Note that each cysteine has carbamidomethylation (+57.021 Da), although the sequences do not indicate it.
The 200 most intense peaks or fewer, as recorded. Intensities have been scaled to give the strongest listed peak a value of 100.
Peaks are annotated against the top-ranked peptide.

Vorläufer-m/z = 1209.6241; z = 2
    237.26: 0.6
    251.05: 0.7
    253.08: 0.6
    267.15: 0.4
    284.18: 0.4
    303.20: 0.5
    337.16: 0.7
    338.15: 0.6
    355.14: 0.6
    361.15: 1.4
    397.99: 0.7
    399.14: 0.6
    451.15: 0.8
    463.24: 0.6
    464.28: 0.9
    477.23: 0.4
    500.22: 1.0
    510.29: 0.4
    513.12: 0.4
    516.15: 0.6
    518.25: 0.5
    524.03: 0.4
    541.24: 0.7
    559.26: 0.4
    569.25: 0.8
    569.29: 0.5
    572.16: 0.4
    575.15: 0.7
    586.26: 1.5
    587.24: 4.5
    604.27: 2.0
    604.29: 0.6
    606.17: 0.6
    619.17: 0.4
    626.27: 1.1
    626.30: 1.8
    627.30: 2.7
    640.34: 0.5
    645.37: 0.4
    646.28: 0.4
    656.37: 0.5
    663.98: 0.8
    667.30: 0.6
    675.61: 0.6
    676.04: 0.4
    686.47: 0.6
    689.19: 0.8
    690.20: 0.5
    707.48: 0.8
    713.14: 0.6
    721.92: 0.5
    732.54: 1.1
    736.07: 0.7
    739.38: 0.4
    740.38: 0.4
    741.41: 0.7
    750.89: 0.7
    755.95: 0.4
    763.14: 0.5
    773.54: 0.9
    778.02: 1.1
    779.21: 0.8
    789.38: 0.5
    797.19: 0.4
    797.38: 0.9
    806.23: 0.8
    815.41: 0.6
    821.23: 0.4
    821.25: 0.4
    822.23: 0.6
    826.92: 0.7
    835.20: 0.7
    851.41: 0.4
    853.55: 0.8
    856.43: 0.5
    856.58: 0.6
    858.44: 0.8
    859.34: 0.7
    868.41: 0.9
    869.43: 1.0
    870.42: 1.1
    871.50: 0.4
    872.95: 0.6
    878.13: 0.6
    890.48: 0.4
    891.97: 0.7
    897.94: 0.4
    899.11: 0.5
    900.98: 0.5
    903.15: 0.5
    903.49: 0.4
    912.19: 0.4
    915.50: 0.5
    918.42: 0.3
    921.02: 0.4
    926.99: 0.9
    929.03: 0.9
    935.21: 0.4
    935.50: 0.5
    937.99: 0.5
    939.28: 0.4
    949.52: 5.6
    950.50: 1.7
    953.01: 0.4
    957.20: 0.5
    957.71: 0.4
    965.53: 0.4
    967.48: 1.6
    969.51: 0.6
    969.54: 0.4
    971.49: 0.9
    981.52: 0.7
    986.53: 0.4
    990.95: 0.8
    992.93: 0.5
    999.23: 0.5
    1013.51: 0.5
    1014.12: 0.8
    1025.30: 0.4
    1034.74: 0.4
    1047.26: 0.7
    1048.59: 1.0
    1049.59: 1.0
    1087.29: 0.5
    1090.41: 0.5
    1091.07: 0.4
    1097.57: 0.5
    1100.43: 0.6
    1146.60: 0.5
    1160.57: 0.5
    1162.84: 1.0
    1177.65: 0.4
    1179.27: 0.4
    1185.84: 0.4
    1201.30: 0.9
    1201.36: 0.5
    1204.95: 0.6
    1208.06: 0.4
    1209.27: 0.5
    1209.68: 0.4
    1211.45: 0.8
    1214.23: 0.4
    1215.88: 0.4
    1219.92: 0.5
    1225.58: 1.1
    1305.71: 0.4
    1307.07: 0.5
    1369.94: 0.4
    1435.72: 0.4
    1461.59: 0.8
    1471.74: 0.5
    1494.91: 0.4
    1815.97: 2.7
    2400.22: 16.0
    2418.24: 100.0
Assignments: 303.20 (y3); 463.24 (y4); 626.30 (y5); 739.38 (y6); 949.52 (y8); 1048.59 (y9); 1305.71 (y11); 604.27 (b5); 500.22 (b4-NH3); 586.26 (b5-H2O); 587.24 (b5-NH3); 797.38 (b7-NH3); 868.41 (b8-NH3); 967.48 (b9-NH3); 1225.58 (b11-NH3); 2418.24 (precursor); 1049.59 (y9 isotope)
Top candidate: QPQYSPLAVEEQVPLIYCGVK - 60%
Precursor neutral mass: 2417.234 Da

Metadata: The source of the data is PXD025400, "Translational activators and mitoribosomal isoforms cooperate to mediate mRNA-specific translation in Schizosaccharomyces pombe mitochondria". The sample derives from Schizosaccharomyces pombe 927. The sample: material: mitochondria; extract: anti-cMyc immunoprecipitate. Digestion protease: trypsin. For these measurements the instrument was timsTOF Pro.